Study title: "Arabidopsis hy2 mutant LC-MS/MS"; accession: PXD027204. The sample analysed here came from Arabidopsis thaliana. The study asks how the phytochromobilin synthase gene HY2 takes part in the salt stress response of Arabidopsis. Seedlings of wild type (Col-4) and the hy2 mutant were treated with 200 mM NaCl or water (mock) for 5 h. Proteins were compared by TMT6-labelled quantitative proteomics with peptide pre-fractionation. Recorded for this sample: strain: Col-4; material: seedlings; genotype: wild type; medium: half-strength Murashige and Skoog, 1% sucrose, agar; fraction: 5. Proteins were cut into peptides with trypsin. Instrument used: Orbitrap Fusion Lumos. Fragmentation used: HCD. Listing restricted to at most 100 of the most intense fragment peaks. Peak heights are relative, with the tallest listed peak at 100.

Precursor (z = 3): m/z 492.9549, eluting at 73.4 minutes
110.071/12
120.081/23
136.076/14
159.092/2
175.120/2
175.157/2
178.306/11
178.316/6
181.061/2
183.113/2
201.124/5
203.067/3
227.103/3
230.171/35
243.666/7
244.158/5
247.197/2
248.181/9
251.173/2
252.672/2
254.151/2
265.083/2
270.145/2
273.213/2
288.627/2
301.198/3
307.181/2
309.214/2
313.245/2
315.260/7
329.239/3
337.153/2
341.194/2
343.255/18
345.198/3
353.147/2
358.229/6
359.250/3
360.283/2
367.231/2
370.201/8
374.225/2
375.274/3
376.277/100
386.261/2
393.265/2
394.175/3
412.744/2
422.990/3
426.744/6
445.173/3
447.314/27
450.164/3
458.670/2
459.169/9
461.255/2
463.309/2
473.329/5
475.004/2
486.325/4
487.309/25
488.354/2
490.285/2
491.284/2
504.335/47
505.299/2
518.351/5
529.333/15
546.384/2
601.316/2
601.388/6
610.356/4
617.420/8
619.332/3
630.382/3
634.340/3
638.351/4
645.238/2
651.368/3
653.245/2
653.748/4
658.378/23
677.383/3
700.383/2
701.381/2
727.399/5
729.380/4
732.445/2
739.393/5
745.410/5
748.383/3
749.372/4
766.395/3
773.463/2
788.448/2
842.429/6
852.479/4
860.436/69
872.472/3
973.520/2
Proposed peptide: [+229.1629]-IWESDLQK[+229.1629]
How sure: 99%
Modified residues: a TMT 6/10/11-plex tag on the N-terminus and a TMT 6/10/11-plex tag on K8; Molecular formula: C62[13C]8H111N13[15N]2O19; Monoisotopic mass: 1475.8390 Da; Precursor mass error: +2.6 ppm; Explained intensity: 56%; Backbone bonds with an ion: 7 of 7; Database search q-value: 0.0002; Precursor neutral mass: 1475.843 Da; Residues the ladder does not order: none
Marked peaks:
* 159.092 = immonium W
* 203.067 = internal SD
* 230.171 = whole tag
* 244.158 = y2-17^2+
* 252.672 = y2^2+
* 309.214 = y3^2+
* 315.260 = a1
* 343.255 = b1
* 359.250 = y1-17
* 376.277 = y1
* 486.325 = y2-18
* 487.309 = y2-17
* 504.335 = y2
* 529.333 = b2
* 617.420 = y3
* 630.382 = a3
* 658.378 = b3
* 727.399 = b4-18
* 732.445 = y4
* 745.410 = b4
* 842.429 = b5-18
* 860.436 = b5
* 973.520 = b6